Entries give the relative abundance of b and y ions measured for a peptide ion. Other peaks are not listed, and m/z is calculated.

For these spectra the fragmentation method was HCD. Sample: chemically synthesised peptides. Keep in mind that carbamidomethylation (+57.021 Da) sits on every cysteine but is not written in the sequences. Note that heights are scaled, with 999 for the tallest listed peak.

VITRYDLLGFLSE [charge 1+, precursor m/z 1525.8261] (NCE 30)
470.309   110 b4
633.372   60 b5
748.399   999 b6
861.483   80 b7
974.567   60 b8
1031.588   80 b9
1178.657   90 b10
1291.741   70 b11
1378.773   90 b12

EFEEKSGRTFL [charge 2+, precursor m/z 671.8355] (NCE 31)
132.102   50 y1
277.118   240 b2
404.737   70 y7++
406.161   120 b3
469.259   60 y8++
532.754   90 b9++
533.780   120 y9++
593.341   270 y5
606.288   150 b10++
607.314   220 y10++
680.373   999 y6
808.468   639 y7
937.510   390 y8
1066.553   360 y9

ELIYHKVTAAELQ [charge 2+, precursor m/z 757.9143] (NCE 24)
147.076   652 y1
243.134   348 b2
260.160   652 y2
356.218   174 b3
389.203   130 y3
460.240   130 y4
531.277   43 y5
563.816   87 b10++
580.309   130 y10++
628.338   521 b11++
632.325   87 y6
636.851   174 y11++
656.340   87 b5
684.880   999 b12++
693.393   87 y12++
784.435   87 b6
859.488   130 y8
883.504   130 b7
984.551   87 b8
996.547   174 y9
1055.588   87 b9
1126.625   217 b10
1159.611   174 y10
1255.668   391 b11
1368.752   261 b12

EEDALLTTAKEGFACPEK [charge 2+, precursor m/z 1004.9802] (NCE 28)
147.113   90 y1
373.208   549 y3
374.119   100 b3
445.157   230 b4
533.239   140 y4
558.241   250 b5
604.276   120 y5
669.822   70 y12++
671.325   190 b6
726.364   170 y13++
772.372   70 b7
782.906   170 y14++
808.366   220 y7
818.424   290 y15++
875.938   140 y16++
937.408   190 y8
940.459   70 y17++
1065.503   280 y9
1136.541   340 y10
1201.595   60 b11
1237.588   559 y11
1338.636   999 y12
1451.720   529 y13
1564.804   160 y14
1636.752   150 b15

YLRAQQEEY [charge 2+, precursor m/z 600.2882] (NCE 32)
182.081   779 y1
277.155   90 b2
311.124   50 y2
316.679   70 b5++
380.709   120 b6++
433.256   200 b3
440.166   10 y3
445.230   110 b7++
504.293   110 b4
509.751   20 b8++
632.352   569 b5
760.410   629 b6
889.453   999 b7
923.422   190 y7
1018.495   569 b8
1036.506   60 y8

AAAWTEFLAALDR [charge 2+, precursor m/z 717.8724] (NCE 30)
143.081   190 b2
175.119   120 y1
214.119   170 b3
290.146   70 y2
400.198   90 b4
403.230   120 y3
474.267   200 y4
501.246   60 b5
545.304   380 y5
611.317   40 y10++
630.288   40 b6
658.388   330 y6
777.357   20 b7
805.457   460 y7
890.441   20 b8
934.499   509 y8
1035.547   999 y9
1145.599   20 b11
1221.626   160 y10
1292.663   70 y11

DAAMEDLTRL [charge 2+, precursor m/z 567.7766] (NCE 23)
132.102   130 y1
187.071   519 b2
258.108   809 b3
288.203   110 y2
389.149   200 b4
389.251   180 y3
439.226   190 y7++
474.745   180 y8++
502.229   130 b9++
502.335   140 y4
518.192   100 b5
617.362   480 y5
633.218   50 b6
746.404   999 y6
847.350   30 b8
877.445   839 y7
948.482   410 y8

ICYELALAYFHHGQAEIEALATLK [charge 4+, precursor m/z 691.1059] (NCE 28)
147.113   260 y1
260.197   210 y2
274.122   839 b2
361.245   180 y3
429.768   150 y8++
432.282   230 y4
545.366   290 y5
566.228   330 b4
616.403   579 y6
671.358   150 y18+++
679.312   170 b5
690.878   340 y13++
745.445   999 y7
750.349   410 b6
759.407   310 y14++
775.746   140 y21+++
830.101   410 y22+++
832.941   430 y15++
858.529   410 y8
863.433   180 b7
883.444   300 y23+++
914.473   819 y16++
934.470   260 b8
949.992   829 y17++
1006.534   709 y18++
1042.052   549 y19++
1098.594   230 y20++
1163.115   160 y21++
1243.689   270 y12
1380.748   170 y13

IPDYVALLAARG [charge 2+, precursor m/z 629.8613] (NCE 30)
211.144   100 b2
232.140   20 y2
303.178   70 y3
326.171   130 b3
374.215   240 y4
487.299   330 y5
489.234   120 b4
573.319   839 y11++
588.303   70 b5
592.345   20 b11++
600.383   360 y6
659.340   160 b6
671.420   999 y7
770.488   460 y8
772.424   70 b7
933.552   310 y9
1048.579   430 y10
1145.631   240 y11

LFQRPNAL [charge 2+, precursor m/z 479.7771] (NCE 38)
132.102   320 y1
203.139   50 y2
261.160   80 b2
414.235   220 y4
570.336   200 y5
698.394   999 y6
756.415   130 b6
845.463   669 y7

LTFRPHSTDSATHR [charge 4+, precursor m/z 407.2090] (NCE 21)
156.593   20 y2++
175.119   40 y1
207.116   40 y3++
215.139   90 b2
286.151   60 y5++
312.178   80 y2
376.714   20 b6++
394.188   20 y7++
405.204   20 b11+++
413.226   160 y3
422.210   20 y11+++
437.704   70 y8++
471.232   769 y12+++
484.263   30 y4
484.572   10 b13+++
504.915   999 y13+++
506.234   20 y9++
528.267   130 b9++
554.760   30 y10++
571.295   50 y5
571.783   120 b10++
607.302   40 b11++
686.322   50 y6
787.369   30 y7
874.401   20 y8